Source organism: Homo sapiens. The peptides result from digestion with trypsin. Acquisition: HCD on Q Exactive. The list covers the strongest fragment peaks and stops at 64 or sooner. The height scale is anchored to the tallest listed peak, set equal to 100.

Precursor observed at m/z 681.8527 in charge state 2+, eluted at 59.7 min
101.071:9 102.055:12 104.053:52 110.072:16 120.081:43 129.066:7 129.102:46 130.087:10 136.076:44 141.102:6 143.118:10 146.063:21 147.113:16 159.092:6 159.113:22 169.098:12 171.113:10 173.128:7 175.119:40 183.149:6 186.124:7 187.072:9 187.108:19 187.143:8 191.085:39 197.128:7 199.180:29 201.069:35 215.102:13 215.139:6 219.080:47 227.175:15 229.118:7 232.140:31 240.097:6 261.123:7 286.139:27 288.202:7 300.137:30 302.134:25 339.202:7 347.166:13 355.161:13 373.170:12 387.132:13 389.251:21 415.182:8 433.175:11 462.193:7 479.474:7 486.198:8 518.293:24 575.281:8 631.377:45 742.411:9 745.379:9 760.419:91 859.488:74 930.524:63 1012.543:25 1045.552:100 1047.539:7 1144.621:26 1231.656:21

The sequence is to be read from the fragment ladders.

Given a precursor m/z of 681.8527 and a charge of 2+, the neutral mass equals 1361.691 Da.

Start at 19.018 (water plus a proton) and follow the y series from the C-terminus:
y1 175.119: +156.101 = R
y2 288.202: +113.083 = L/I
y3 389.251: +101.049 = T
y4 518.293: +129.042 = E
y5 631.377: +113.084 = L/I
y6 760.419: +129.042 = E
y7 859.488: +99.069 = V
y8 930.524: +71.036 = A
y9 1045.552: +115.028 = D
y10 1144.621: +99.069 = V
y11 1231.656: +87.035 = S
Last y ion to whole peptide (MH+): 131.04 = M

b ladder as read from the N-terminus, with a proton (1.007) as the base:
b2 219.080: +218.073 = a gap, perhaps A + M(+15.99), or M + S
b4 433.175: +214.095 = a gap, perhaps D + V

Record: peptide MSVDAVEIETLR, matched; mass 1361.686 Da, calculated. These steps cannot tell L from I.

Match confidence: confident
Peak labels: {"immonium E": 102.055, "immonium M": 104.053, "int AV-CO": 143.118, "int SV-CO": 159.113, "int SV-H2O": 169.098, "int AV": 171.113, "y1": 175.119, "int DA": 187.072, "int SV": 187.108, "int TL-CO": 187.143, "a2": 191.085, "int TL-H2O": 197.128, "b2-H2O": 201.069, "int VD": 215.102, "int TL": 215.139, "b2": 219.080, "int VE": 229.118, "int VDA": 286.139, "y2": 288.202, "b3-H2O": 300.137, "int SVD": 302.134, "int SVDA": 373.170, "y3": 389.251, "int DAVE": 415.182, "b4": 433.175, "b5-H2O": 486.198, "y4": 518.293, "y5": 631.377, "y6-H2O": 742.411, "y6": 760.419, "y7": 859.488, "y8": 930.524, "y9": 1045.552, "y10": 1144.621, "y11": 1231.656}